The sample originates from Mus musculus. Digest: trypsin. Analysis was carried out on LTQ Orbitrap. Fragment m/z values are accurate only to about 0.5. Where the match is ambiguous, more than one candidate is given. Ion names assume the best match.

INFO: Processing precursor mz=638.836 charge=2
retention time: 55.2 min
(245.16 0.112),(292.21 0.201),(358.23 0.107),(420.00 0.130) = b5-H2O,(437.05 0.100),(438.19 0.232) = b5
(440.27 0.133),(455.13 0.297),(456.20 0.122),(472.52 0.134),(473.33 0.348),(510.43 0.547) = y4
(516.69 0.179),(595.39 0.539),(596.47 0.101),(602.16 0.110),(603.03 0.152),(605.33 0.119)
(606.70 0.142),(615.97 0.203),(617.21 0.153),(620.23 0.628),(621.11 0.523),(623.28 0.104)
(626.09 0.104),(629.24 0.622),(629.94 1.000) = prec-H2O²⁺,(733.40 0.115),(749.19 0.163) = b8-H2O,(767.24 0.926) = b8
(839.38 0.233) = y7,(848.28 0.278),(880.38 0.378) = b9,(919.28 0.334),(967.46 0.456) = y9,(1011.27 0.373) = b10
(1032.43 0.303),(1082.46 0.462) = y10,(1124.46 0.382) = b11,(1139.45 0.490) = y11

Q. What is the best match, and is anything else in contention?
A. HGDGATLDIMLK[Label:13C(6)]
Reliability: 99%
Other candidates: -

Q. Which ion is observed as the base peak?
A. The peak at m/z 629.94 is assigned to prec-H2O²⁺, which represents the whole peptide after loss of water.

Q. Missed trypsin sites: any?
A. Zero missed sites.

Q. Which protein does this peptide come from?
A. Puromycin-sensitive aminopeptidase (Npepps, Q11011), residues 755 to 766.

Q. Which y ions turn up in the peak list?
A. y4, y7, y9, y10 and y11.